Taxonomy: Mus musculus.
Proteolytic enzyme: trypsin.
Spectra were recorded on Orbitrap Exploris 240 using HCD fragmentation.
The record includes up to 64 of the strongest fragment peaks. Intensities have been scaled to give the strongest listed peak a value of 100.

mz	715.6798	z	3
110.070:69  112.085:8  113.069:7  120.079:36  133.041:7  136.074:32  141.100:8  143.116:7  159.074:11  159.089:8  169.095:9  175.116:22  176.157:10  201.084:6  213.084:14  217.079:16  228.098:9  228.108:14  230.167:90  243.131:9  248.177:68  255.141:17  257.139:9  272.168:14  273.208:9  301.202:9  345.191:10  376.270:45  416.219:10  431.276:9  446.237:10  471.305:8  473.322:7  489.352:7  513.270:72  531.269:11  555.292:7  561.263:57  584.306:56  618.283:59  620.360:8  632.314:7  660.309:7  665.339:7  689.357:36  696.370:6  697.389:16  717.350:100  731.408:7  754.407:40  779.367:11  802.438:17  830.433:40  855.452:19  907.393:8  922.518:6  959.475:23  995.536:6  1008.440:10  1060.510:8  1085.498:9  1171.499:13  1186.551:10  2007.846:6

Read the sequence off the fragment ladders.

Neutral precursor mass: 2144.018 Da, from m/z 715.6798 at charge 3+.

y series | from C-terminus | start H2O + H+ (19.018):
y1 175.116: +156.098 = R
y2 272.168: +97.052 = P
y4 416.219: +144.051 = a gap that could be G + S
y5 513.270: +97.051 = P
y6 584.306: +71.036 = A
y7 697.389: +113.083 = L/I
y8 754.407: +57.018 = G
y9 855.452: +101.045 = T
y11 1085.498: +230.046 = tentatively D + D
y12 1186.551: +101.053 = T
Difference between MH+ and the last y ion: 958.47 = an unassigned stretch

b series, read from the N-terminus, beginning at a proton (1.007):
b1 345.191: +344.184 = D with the terminal +229.16
b2 446.237: +101.046 = T
b3 561.263: +115.026 = D
b4 618.283: +57.020 = G
b5 717.350: +99.067 = V
b6 830.433: +113.083 = L/I
b7 959.475: +129.042 = E
b8 1060.510: +101.035 = T

Combined: (tmt)-DTDGVLET[gap 230.046]TGLAP[gap 144.051]PR. These steps give only the mass of each gap. Leu and Ile weigh the same, so both are written L.

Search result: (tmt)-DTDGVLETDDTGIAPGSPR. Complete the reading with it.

230.046 = DD (calculated 230.054)
144.051 = GS (calculated 144.053)
Whole peptide: calculated 2144.044 Da, measured 2144.018.

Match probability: 0.99
Ions assigned: imm R-NH3 (112.085); AP-CO internal (141.100); TG internal (159.074); AP internal (169.095); y1 (175.116); TD internal (217.079); whole tag (230.167); LE internal (243.131); y2-NH3 (255.141); y5 2+ (257.139); y2 (272.168); b1 (345.191); y4 (416.219); b2 (446.237); y5 (513.270); b3 (561.263); y6 (584.306); b4 (618.283); a5 (689.357); y7 (697.389); b5 (717.350); y8 (754.407); a6 (802.438); b6 (830.433); y9 (855.452); b7 (959.475); b8 (1060.510); y11 (1085.498); y12 (1186.551)